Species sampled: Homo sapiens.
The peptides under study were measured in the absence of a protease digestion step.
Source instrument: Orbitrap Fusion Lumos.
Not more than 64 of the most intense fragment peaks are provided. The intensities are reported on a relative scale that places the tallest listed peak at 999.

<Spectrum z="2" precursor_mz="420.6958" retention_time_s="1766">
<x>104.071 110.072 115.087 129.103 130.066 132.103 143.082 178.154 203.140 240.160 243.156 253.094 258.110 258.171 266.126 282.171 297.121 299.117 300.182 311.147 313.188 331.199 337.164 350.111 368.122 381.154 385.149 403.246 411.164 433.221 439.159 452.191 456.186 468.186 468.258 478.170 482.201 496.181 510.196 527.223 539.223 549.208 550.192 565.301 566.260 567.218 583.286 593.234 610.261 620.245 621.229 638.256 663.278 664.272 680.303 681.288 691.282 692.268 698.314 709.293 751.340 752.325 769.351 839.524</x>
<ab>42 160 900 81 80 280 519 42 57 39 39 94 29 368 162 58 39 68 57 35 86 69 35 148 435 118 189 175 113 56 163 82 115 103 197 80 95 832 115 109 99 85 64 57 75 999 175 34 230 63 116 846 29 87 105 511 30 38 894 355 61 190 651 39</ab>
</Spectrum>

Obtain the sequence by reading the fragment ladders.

The precursor has m/z 420.6958 and charge 2+, which gives a neutral mass of 839.377 Da.

y series, C-terminal end first, starting from the mass of water plus a proton (19.018):
y1 132.103: +113.085 = L/I
y2 203.140: +71.037 = A
y3 331.199: +128.059 = Q
y4 468.258: +137.059 = H
y5 583.286: +115.028 = D
y6 698.314: +115.028 = D
y7 769.351: +71.037 = A
Step from the final y ion to the whole peptide (MH+): 71.03 = A

b-ion ladder, read starting at the N-terminus, from a single proton (1.007):
b2 143.082: +142.075 = maybe A + A
b3 258.110: +115.028 = D
b5 510.196: +252.086 = a mass that would fit D + H
b6 638.256: +128.060 = Q
b7 709.293: +71.037 = A
From the last b ion to the whole peptide (MH+ - H2O): 113.08 = L/I

With a calculated mass of 839.377 Da, AADDHQAL is the matched peptide. These steps cannot tell L from I.

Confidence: high
Matched peaks: 132.103 = y1 +L | 203.140 = y2 +A | 331.199 = y3 +Q | 468.258 = y4 +H | 583.286 = y5 +D | 698.314 = y6 +D | 769.351 = y7 +A | 143.082 = b2 +AA | 258.110 = b3 +D | 510.196 = b5 +DH | 638.256 = b6 +Q | 709.293 = b7 +A | 313.188 = y3-H2O | 566.260 = y5-NH3 | 680.303 = y6-H2O | 681.288 = y6-NH3 | 751.340 = y7-H2O | 752.325 = y7-NH3 | 620.245 = b6-H2O | 621.229 = b6-NH3 | 691.282 = b7-H2O | 692.268 = b7-NH3 | 115.087 = a2 | 482.201 = a5 | 610.261 = a6 | 253.094 = internal DH | 266.126 = internal HQ | 337.164 = internal HQA | 368.122 = internal DDH | 381.154 = internal DHQ | 439.159 = internal ADDH | 452.191 = internal DHQA | 496.181 = internal DDHQ | 110.072 = imm(H)